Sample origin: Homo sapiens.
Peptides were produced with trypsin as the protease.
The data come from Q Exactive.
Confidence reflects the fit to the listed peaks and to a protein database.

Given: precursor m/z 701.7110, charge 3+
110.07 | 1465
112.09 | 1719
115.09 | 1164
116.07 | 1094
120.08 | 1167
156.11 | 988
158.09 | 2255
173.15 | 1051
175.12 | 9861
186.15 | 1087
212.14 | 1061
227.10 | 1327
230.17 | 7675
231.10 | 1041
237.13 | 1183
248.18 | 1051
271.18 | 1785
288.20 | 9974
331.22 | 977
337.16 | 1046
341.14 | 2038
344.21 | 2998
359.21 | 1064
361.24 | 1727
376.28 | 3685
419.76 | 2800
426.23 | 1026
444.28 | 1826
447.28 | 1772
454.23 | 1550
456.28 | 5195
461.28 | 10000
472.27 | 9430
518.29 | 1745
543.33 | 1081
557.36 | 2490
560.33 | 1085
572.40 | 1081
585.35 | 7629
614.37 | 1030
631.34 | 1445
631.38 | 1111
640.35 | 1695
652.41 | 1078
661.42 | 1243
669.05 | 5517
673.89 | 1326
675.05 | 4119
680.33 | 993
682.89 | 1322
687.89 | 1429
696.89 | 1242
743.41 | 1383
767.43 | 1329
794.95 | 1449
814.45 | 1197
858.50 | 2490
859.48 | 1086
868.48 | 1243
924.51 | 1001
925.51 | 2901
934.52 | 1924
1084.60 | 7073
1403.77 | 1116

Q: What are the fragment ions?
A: 175.12: y_1 +R, 288.20: y_2 +I, 518.29: y_4 +TE, 631.38: y_5 +I, 858.50: y_7 +NL, 1084.60: y_9 +PE, 344.21: b_1 +[TMT6plex]-N, 472.27: b_2 +Q, 585.35: b_3 +I, 419.76: b_5 2+ +PR, 680.33: b_9 2+, 158.09: y_1-NH3, 271.18: y_2-NH3, 767.43: y_13-H3PO4 2+, 461.28: b_6-H3PO4 2+, 631.34: b_9-H3PO4 2+, 687.89: b_10-H3PO4 2+, 794.95: b_12-H3PO4 2+, 444.28: a_2, 557.36: a_3, 669.05: precursor-H3PO4 3+, 227.10: internal-PE, 231.10: internal-TE, 341.14: internal-PEN, 454.23: internal-PENL, 112.09: imm. R-NH3, 230.17: cleaved tag

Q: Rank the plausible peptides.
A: [TMT6plex]-NQIPRT[Phospho]PENLITEIR
Certainty: 99%

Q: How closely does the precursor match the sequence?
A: Compared with the calculated m/z (701.7102), the error amounts to +1.1 ppm.

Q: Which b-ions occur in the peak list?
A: b1, b2, b3, b5 and b9.